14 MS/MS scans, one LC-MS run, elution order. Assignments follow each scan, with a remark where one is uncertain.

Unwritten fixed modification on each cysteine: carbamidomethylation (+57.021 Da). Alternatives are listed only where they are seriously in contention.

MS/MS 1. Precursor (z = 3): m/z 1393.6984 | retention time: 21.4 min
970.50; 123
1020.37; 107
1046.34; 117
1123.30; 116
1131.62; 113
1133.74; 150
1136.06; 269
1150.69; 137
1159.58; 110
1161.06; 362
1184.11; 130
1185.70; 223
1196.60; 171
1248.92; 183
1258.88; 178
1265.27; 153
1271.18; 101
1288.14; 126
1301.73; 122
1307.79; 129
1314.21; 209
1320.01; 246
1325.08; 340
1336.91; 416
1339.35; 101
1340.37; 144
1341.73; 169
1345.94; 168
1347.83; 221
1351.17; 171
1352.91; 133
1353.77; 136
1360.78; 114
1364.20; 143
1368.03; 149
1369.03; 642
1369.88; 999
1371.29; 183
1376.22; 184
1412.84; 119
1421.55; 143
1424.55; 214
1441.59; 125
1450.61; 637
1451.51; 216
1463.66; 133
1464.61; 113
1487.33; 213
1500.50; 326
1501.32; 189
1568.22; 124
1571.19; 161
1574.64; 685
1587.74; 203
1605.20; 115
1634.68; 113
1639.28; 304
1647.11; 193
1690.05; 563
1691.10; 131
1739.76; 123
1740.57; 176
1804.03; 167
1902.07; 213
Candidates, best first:
1) TLDEIEVTEFTYPLCVIDVHN[+0.9840]QVAANPDYALSIADIK with an M+1 precursor, 75%
2) TLDEIEVTEFTYPLCVIDVHNQVAANPDYALSIADIK with an M+2 precursor, 5%
The extra dalton could be deamidation or an isotope peak.
Observed mass: 4178.073 Da (M+1 peak)
Peaks accounted for (best match):
m/z 1574.64: y28++
m/z 1369.03: y25++
m/z 1450.61: y26++
m/z 1690.05: y30++
m/z 1639.28: y29++
m/z 1487.33: b26++
m/z 1804.03: y17 or y32++
m/z 1184.11: y22++
m/z 1441.59: b12
m/z 1739.76: y31++
m/z 1159.58: b10-H2O

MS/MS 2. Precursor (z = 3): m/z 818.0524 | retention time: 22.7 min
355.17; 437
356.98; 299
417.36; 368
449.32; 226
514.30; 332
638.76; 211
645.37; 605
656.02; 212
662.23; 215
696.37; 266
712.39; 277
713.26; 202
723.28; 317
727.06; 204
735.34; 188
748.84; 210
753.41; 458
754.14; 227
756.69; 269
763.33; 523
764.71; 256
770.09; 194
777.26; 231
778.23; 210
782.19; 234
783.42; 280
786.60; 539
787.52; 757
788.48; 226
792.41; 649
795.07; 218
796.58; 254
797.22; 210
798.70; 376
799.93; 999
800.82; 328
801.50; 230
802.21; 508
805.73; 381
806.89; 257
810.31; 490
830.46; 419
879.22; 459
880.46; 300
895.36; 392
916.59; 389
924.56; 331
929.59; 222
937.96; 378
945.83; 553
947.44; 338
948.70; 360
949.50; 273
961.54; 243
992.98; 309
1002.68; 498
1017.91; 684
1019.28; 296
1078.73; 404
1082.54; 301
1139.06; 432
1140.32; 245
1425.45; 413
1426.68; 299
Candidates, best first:
1) DYGLLGDNVFDTDFSFDLEIR with an M+1 precursor, 99%
PTMs: none; Observed mass: 2451.135 Da (M+1 peak)
Peaks accounted for:
m/z 1017.91: b18++
m/z 792.41: y6
m/z 645.37: y5
m/z 945.83: y16++
m/z 802.21: y13++
m/z 879.22: y7
m/z 1139.06: b20++
m/z 830.46: b15++
m/z 1425.45: b13
m/z 417.36: y3
m/z 947.44: b9
m/z 1082.54: b19++
m/z 961.54: b17++
m/z 449.32: b4
m/z 656.02: b12++

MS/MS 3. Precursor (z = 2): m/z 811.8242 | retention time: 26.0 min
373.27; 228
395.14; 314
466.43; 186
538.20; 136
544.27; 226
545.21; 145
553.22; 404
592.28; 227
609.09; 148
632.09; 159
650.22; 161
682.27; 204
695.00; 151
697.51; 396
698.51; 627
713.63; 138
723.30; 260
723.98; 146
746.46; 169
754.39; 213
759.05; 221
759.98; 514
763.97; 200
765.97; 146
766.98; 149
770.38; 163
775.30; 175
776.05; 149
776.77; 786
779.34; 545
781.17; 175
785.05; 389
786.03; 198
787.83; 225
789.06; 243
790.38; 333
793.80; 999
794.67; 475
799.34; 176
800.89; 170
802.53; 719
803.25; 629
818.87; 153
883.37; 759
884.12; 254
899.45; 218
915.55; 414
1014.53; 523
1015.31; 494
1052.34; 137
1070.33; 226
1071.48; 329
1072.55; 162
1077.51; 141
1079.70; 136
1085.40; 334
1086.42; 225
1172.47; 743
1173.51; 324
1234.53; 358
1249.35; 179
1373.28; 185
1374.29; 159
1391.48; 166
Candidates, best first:
1) N[+0.9840]DGYSAMNSESAYGR, 90%
PTMs: deamidation on N1; Observed mass: 1621.634 Da
Peaks accounted for:
m/z 883.37: y8
m/z 1172.47: y11
m/z 802.53: precursor-H2O++
m/z 1014.53: y9
m/z 553.22: y5
m/z 1085.40: y10
m/z 1173.51: y11 isotope
m/z 395.14: y3
m/z 592.28: b6-NH3
m/z 1070.33: b10
m/z 1086.42: y10 isotope
m/z 754.39: y14++
m/z 682.27: y6
m/z 1391.48: b13
m/z 609.09: b6
m/z 1052.34: b10-H2O
m/z 538.20: b5

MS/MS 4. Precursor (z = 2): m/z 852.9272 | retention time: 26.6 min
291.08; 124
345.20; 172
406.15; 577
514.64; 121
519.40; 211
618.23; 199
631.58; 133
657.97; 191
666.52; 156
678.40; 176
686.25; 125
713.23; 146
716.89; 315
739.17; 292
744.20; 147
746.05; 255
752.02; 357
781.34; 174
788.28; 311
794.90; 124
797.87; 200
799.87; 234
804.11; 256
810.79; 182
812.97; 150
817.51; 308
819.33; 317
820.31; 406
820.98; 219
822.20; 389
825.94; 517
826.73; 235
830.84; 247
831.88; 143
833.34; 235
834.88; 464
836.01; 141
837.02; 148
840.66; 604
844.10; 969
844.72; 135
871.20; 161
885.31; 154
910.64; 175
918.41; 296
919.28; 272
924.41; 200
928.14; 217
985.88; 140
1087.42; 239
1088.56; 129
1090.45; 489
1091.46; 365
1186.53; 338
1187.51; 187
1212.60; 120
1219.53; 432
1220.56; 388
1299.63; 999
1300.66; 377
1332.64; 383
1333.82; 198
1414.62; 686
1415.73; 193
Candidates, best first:
1) TTAVLEGDHYVLN[+0.9840]GSK, 98%
PTMs: deamidation on N13; Observed mass: 1703.840 Da
Peaks accounted for:
m/z 1299.63: b12
m/z 844.10: precursor-H2O++
m/z 1414.62: b13
m/z 406.15: y4
m/z 1090.45: y10
m/z 1219.53: y11
m/z 1220.56: y11 isotope
m/z 1332.64: y12
m/z 1300.66: b12 isotope
m/z 1091.46: y10 isotope
m/z 752.02: y14++
m/z 1186.53: b11
m/z 918.41: y8
m/z 1087.42: b10
m/z 924.41: b9
m/z 618.23: y6
m/z 1333.82: y12 isotope
m/z 1415.73: b13 isotope
m/z 657.97: y12-H2O++
m/z 1187.51: b11 isotope
m/z 781.34: y7
m/z 345.20: a4
m/z 1088.56: b10 isotope
m/z 291.08: y3

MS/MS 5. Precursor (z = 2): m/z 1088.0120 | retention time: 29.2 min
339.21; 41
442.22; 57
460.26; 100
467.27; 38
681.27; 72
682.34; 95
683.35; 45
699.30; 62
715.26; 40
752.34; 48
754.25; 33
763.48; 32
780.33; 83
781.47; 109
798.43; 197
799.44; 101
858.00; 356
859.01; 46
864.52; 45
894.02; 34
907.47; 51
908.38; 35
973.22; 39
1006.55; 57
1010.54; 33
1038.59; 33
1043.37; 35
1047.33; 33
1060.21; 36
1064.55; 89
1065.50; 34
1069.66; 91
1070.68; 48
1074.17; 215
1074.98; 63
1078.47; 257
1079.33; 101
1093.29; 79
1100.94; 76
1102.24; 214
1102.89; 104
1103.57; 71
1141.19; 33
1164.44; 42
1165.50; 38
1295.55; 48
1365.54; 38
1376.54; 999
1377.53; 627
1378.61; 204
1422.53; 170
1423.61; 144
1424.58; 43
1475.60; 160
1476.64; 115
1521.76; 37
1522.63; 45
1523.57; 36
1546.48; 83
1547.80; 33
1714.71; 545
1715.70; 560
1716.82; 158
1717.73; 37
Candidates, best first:
1) QTMVPAAVPDASAAEVCEEAK with an M+1 precursor, 99%
PTMs: only the fixed ones; Observed mass: 2174.009 Da (M+1 peak)
Peaks accounted for:
m/z 1376.54: y13
m/z 1377.53: y13 isotope
m/z 1715.70: y17 isotope
m/z 1714.71: y17
m/z 858.00: y17++
m/z 1078.47: precursor-H2O++
m/z 798.43: b8
m/z 1422.53: b15-NH3
m/z 1475.60: y14
m/z 1423.61: b15-NH3 isotope
m/z 1476.64: y14 isotope
m/z 781.47: b8-NH3
m/z 799.44: b8 isotope
m/z 460.26: b4
m/z 682.34: b7-NH3
m/z 1064.55: b11-NH3
m/z 1546.48: y15
m/z 780.33: b8-H2O
m/z 1093.29: y10
m/z 681.27: b7-H2O
m/z 699.30: b7
m/z 442.22: b4-H2O
m/z 1006.55: y9
m/z 907.47: y18++
m/z 864.52: y7
m/z 683.35: b7-NH3 isotope
m/z 1164.44: y11
m/z 1165.50: y11 isotope
m/z 1521.76: b16-NH3
m/z 1065.50: b11-NH3 isotope
m/z 1010.54: b10

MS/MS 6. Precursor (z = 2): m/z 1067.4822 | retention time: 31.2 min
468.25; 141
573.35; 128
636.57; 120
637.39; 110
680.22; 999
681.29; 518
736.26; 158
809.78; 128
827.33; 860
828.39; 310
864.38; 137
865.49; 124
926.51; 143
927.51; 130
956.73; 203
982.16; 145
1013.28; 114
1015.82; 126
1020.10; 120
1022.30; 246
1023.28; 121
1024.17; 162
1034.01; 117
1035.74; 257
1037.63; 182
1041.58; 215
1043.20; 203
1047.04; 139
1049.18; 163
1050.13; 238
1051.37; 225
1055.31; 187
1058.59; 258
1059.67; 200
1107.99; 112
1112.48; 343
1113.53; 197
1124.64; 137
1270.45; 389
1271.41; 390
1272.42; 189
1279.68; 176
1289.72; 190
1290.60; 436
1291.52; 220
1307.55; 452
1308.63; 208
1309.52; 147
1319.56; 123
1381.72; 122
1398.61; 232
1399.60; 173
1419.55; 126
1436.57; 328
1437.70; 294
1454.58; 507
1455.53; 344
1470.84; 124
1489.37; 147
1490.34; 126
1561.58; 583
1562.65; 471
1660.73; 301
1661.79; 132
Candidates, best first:
1) SN[+0.9840]GVDVYQGTGEVFPDYSAK, 90%
PTMs: deamidation on N2; Observed mass: 2132.950 Da
Peaks accounted for:
m/z 680.22: y6
m/z 827.33: y7
m/z 1561.58: y14
m/z 681.29: y6 isotope
m/z 1454.58: b14
m/z 1562.65: y14 isotope
m/z 1307.55: b13
m/z 1271.41: y12 isotope
m/z 1270.45: y12
m/z 1455.53: b14 isotope
m/z 1112.48: y10
m/z 1436.57: b14-H2O
m/z 828.39: y7 isotope
m/z 1660.73: y15
m/z 1437.70: b14-H2O isotope
m/z 1058.59: precursor-H2O++
m/z 1022.30: b10
m/z 1398.61: y13
m/z 1308.63: b13 isotope
m/z 1113.53: y10 isotope
m/z 1055.31: y9
m/z 1399.60: y13 isotope
m/z 1024.17: y19++
m/z 736.26: b7
m/z 926.51: y8
m/z 468.25: y4
m/z 864.38: b8
m/z 1661.79: y15 isotope
m/z 1023.28: b10 isotope

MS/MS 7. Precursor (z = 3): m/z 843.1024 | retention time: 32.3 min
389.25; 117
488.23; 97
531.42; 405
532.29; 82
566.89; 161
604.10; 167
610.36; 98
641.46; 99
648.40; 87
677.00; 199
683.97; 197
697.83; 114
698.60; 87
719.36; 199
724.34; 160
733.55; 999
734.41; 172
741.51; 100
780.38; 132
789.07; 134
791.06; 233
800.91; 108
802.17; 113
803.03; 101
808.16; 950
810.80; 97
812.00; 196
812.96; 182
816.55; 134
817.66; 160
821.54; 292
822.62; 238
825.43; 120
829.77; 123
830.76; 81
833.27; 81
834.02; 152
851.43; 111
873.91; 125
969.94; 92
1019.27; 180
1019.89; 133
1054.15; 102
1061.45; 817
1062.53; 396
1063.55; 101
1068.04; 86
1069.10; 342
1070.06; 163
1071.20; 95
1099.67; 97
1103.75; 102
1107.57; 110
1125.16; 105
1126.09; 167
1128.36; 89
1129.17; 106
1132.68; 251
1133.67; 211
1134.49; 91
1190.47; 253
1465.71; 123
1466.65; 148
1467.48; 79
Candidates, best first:
1) IFVPAHAEATEDIAPLAQYNIDK with an M+1 precursor, 90%
PTMs: none; Observed mass: 2526.285 Da (M+1 peak)
Peaks accounted for:
m/z 733.55: b14++
m/z 1061.45: y9
m/z 531.42: y9++
m/z 1062.53: y9 isotope
m/z 1190.47: b22++
m/z 1132.68: y10
m/z 566.89: y10++
m/z 1019.89: b19++
m/z 780.38: y6
m/z 873.91: b17++
m/z 1465.71: b14
m/z 697.83: b13++
m/z 851.43: y7
m/z 641.46: b12++

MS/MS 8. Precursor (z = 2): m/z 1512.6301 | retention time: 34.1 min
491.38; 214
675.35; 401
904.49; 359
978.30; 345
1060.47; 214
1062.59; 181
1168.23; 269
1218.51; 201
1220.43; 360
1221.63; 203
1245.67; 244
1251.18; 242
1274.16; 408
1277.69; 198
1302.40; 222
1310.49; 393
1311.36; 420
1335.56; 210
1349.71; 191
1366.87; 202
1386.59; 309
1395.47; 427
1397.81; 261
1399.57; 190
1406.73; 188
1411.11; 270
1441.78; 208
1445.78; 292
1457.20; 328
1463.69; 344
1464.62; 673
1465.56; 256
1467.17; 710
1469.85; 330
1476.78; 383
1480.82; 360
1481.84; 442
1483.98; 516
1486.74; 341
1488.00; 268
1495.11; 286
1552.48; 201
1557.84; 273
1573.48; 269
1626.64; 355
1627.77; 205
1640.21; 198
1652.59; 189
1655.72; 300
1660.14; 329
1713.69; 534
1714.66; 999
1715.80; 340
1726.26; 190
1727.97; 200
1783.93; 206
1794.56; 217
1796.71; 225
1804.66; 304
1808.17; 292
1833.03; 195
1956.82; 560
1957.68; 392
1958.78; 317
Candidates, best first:
1) SM[+15.9949]GEGPEYEAGWSYGADCGVNDLAAICK with an M+1 precursor, 99%
PTMs: oxidation on M2; Observed mass: 3023.246 Da (M+1 peak)
Peaks accounted for:
m/z 1956.82: y18
m/z 1713.69: y16
m/z 1395.47: y26++
m/z 675.35: y6
m/z 1310.49: b12
m/z 1957.68: y18 isotope
m/z 1220.43: y11
m/z 904.49: y8
m/z 1626.64: y15
m/z 978.30: b9-H2O
m/z 1463.69: y14
m/z 1060.47: y10
m/z 491.38: y4
m/z 1335.56: y12
m/z 1627.77: y15 isotope
m/z 1221.63: y11 isotope
m/z 1366.87: y25++
m/z 1406.73: y13

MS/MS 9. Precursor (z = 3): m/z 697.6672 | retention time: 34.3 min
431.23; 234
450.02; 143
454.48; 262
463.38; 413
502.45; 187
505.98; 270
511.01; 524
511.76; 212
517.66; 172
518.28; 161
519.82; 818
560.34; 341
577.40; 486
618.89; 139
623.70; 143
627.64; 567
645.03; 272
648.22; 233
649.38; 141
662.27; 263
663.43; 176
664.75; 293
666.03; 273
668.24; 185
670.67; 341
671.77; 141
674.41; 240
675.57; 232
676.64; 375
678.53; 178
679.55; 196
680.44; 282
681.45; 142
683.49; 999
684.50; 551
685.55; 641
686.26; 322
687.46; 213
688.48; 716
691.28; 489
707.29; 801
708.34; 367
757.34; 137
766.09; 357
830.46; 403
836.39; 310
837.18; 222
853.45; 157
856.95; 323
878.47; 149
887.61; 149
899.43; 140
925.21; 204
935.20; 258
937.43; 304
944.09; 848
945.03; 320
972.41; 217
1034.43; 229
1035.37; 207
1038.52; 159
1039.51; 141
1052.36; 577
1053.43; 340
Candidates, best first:
1) TDRFQNYLDTEFENLGK with an M+1 precursor, 99%
PTMs: none; Observed mass: 2089.980 Da (M+1 peak)
Peaks accounted for:
m/z 944.09: b15++
m/z 519.82: b8++
m/z 707.29: y6
m/z 1052.36: y9
m/z 627.64: b10++
m/z 691.28: precursor-H2O+++
m/z 577.40: b9++
m/z 463.38: b7++
m/z 830.46: b13++
m/z 708.34: y6 isotope
m/z 766.09: b12++
m/z 560.34: y5
m/z 1053.43: y9 isotope
m/z 836.39: y7
m/z 937.43: y8 or y15++
m/z 664.75: y11++
m/z 431.23: y4
m/z 648.22: b5
m/z 972.41: b16++
m/z 925.21: b7
m/z 1038.52: b8
m/z 887.61: b14++

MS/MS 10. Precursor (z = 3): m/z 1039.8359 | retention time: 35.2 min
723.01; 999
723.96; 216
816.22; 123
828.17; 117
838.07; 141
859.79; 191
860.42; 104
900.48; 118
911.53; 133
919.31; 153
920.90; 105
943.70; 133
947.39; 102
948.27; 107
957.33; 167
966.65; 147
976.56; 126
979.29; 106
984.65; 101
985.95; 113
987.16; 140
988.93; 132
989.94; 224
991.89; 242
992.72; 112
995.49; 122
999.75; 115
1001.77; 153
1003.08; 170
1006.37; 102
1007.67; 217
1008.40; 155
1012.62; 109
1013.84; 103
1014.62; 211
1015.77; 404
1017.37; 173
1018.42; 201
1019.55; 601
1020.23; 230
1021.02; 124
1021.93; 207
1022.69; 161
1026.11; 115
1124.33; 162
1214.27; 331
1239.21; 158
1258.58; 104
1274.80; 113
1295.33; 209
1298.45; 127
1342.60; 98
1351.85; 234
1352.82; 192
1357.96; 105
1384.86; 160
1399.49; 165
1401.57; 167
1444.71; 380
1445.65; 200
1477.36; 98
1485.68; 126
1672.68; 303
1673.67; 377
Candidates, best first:
1) NSNVILIDDKTDASGEPQDGEDIILDAMK with an M+1 precursor, 85%
PTMs: none; Observed mass: 3116.486 Da (M+1 peak)
Peaks accounted for:
m/z 723.01: y13++
m/z 1444.71: y13
m/z 1673.67: b16 isotope
m/z 1214.27: b23++
m/z 1672.68: b16
m/z 1351.85: y25++
m/z 1295.33: y24++
m/z 1445.65: y13 isotope
m/z 859.79: y16++
m/z 1003.08: y19++
m/z 1401.57: y26++
m/z 1399.49: b13
m/z 1124.33: y21++
m/z 1384.86: b26++
m/z 1485.68: b28++
m/z 900.48: y8-H2O

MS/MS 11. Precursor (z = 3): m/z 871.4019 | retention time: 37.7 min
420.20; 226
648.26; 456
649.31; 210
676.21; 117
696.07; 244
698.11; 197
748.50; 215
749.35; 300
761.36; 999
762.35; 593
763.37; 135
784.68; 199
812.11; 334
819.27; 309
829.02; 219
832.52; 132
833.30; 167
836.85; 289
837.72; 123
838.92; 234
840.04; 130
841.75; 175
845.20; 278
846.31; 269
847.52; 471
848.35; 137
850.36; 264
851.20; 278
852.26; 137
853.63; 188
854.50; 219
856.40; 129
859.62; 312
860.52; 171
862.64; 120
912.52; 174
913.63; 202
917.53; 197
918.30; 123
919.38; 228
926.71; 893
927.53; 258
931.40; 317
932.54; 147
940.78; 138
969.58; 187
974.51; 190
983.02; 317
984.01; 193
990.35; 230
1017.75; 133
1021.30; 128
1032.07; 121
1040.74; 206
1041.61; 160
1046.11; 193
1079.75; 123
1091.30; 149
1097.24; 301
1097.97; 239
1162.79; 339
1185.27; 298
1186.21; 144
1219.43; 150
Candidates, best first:
1) ENPN[+0.9840]GYGWATGANYGQGIIDIMNR, 70%
2) EN[+0.9840]PNGYGWATGANYGQGIIDIMNR, 10%
The doubt is over which residue is modified.
Observed mass: 2611.184 Da
Peaks accounted for (best match):
m/z 761.36: y6
m/z 926.71: b18++
m/z 762.35: y6 isotope
m/z 847.52: y16++
m/z 648.26: y5
m/z 1162.79: b22++
m/z 812.11: y15++
m/z 931.40: y8
m/z 983.02: b19++
m/z 1097.24: b21++
m/z 1185.27: y22++
m/z 990.35: b9
m/z 919.38: b8
m/z 420.20: y3
m/z 649.31: y5 isotope
m/z 917.53: b18-H2O++
m/z 1219.43: b12
m/z 932.54: y8 isotope
m/z 856.40: y7-H2O
m/z 676.21: b6

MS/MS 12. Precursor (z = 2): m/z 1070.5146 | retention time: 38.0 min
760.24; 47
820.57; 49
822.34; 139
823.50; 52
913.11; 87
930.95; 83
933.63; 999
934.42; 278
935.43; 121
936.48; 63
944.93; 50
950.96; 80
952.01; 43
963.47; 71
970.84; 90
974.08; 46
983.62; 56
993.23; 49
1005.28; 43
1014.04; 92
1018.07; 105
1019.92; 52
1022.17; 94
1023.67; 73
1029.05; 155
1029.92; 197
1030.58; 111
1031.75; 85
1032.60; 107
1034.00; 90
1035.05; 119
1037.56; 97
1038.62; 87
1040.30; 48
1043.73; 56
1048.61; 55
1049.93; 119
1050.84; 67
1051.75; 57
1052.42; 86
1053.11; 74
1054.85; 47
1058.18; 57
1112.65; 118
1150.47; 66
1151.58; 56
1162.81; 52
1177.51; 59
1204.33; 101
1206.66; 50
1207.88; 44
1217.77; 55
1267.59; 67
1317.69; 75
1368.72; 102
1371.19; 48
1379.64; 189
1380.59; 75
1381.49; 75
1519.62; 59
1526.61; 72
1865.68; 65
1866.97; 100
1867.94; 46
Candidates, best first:
1) LCPELFSDEILSDSLSADK with an M+1 precursor, 99%
PTMs: only the fixed ones; Observed mass: 2139.015 Da (M+1 peak)
Peaks accounted for:
m/z 933.63: y17++
m/z 1379.64: y13
m/z 822.34: y8
m/z 1030.58: y10-H2O
m/z 1204.33: b10
m/z 1031.75: y10-H2O isotope
m/z 1317.69: b11
m/z 1380.59: y13 isotope
m/z 1526.61: y14
m/z 1519.62: b13
m/z 1177.51: y11
m/z 1048.61: y10
m/z 823.50: y8 isotope
m/z 820.57: y15++
m/z 760.24: b6

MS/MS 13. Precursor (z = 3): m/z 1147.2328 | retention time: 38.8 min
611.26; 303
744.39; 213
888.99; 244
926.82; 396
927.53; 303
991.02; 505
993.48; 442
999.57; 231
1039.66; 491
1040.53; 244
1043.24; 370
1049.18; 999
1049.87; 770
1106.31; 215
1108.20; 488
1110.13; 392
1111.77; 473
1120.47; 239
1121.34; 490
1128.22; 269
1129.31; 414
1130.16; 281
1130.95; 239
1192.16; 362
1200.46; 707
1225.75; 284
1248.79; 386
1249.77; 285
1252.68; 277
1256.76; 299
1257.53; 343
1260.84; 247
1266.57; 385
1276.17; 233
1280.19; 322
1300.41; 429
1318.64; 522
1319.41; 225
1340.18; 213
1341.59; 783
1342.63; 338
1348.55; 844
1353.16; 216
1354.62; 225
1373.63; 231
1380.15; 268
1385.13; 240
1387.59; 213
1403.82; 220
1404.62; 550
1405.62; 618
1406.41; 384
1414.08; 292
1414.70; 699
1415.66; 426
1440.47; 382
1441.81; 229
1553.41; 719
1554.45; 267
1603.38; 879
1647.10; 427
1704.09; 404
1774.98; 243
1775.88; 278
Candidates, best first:
1) FRPDNLPETGDVPLIADM[+15.9949]SSNILSEVYDVSK with an M+2 precursor, 70%
2) FRPDN[+0.9840]LPETGDVPLIADM[+15.9949]SSNILSEVYDVSK with an M+1 precursor, 15%
3) FRPDNLPETGDVPLIADM[+15.9949]SSN[+0.9840]ILSEVYDVSK with an M+1 precursor, 5%
The extra dalton could be deamidation or an isotope peak.
Observed mass: 3438.677 Da (M+2 peak)
Peaks accounted for (best match):
m/z 1049.18: y19++
m/z 1348.55: y25++
m/z 1341.59: b12
m/z 1553.41: b28++
m/z 1200.46: b22++
m/z 1404.62: y26++
m/z 1039.66: y9
m/z 1300.41: b24++
m/z 1266.57: y11
m/z 1043.24: b19++
m/z 1342.63: b12 isotope
m/z 611.26: y5
m/z 1256.76: b23++
m/z 1414.08: b26++
m/z 1225.75: b11-NH3
m/z 1040.53: y9 isotope
m/z 999.57: b18++

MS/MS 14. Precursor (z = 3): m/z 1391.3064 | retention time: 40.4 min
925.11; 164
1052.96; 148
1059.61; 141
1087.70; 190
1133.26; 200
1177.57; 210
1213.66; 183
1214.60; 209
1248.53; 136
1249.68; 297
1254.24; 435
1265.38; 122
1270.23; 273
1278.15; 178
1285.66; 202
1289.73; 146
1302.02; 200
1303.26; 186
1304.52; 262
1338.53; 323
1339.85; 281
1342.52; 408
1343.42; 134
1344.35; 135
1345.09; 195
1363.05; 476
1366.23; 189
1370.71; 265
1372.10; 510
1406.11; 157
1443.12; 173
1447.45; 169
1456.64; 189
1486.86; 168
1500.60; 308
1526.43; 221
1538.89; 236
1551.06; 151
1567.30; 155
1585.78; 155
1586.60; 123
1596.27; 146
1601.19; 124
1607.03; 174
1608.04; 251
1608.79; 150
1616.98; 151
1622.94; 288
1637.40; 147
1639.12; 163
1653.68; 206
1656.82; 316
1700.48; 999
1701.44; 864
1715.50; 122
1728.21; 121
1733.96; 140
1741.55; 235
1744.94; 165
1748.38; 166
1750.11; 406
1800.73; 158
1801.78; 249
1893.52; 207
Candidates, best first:
1) DIGVDATVSVNAETDWAGQETYLIGWGSPFDPDDHTYK with an M+2 precursor, 60%
Observed mass: 4170.897 Da (M+2 peak)
Peaks accounted for:
m/z 1700.48: y30++
m/z 1342.52: y23++
m/z 1750.11: y31++
m/z 1656.82: y29++
m/z 1304.52: y11-NH3
m/z 1801.78: b18
m/z 1893.52: y34++
m/z 1213.66: y21++
m/z 1744.94: b17
m/z 1800.73: y32++

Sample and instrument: This sample is of Eubacterium limosum origin. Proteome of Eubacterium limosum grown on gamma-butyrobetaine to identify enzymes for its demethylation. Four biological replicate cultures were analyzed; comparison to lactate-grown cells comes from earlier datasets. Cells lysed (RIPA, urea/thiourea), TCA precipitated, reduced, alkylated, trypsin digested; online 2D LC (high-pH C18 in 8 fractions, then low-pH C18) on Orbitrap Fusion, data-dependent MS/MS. Sample conditions: strain: ATCC 8486; genome: CP019962.1; material: cells; treatment: gamma-butyrobetaine as growth substrate; dose: 50 mM; medium: defined anaerobic low salt medium. Digest: trypsin. The instrument in this experiment was Orbitrap Fusion. MS2 resolution: low (0.5 m/z tolerance).